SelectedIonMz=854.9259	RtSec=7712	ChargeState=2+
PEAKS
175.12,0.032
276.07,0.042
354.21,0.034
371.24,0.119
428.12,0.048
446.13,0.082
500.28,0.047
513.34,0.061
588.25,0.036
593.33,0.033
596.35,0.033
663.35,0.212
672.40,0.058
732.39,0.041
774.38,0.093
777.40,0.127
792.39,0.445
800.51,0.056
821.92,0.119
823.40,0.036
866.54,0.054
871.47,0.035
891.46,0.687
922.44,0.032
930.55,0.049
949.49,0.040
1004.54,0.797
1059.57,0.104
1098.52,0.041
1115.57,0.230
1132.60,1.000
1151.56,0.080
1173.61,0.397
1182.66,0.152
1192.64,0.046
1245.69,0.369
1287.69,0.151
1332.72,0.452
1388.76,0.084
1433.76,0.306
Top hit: DC[Carbamidomethyl]TSLQLVEYEPVR (90%)
PTMs: carbamidomethylation on C2
Elemental formula: C73H117N19O26S
Mass error: +13.7 ppm
Share of listed intensity explained: 72%
Protein's organism: Toxoplasma gondii
Observed mass: 1707.837 Da
Stretches of unproven order: D1-C2, P12-V13
Annotation:
- y1, 175.12
- y3, 371.24
- y4, 500.28
- y5, 663.35
- y6, 792.39
- y7, 891.46
- y8, 1004.54
- y9, 1132.60
- y10, 1245.69
- y11, 1332.72
- y12, 1433.76
- b2, 276.07
- y3-NH3, 354.21
- y6-H2O, 774.38
- y9-NH3, 1115.57
- b4-H2O, 446.13

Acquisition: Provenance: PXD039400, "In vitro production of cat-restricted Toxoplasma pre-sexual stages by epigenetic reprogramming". The study covers Homo sapiens and Toxoplasma gondii RH. Sample conditions: strain: RH AP2XII-1 mAID / AP2XI-2 mAID; material: infected human foreskin fibroblast cells; genotype: AP2XII-1 and AP2XI-2 conditional double knockdown (auxin-inducible degron); treatment: indole-3-acetic acid (AP2 depletion); time: 48 h; medium: DMEM with 10% fetal bovine serum. The proteins underwent trypsin digestion. Recorded on Q Exactive HF.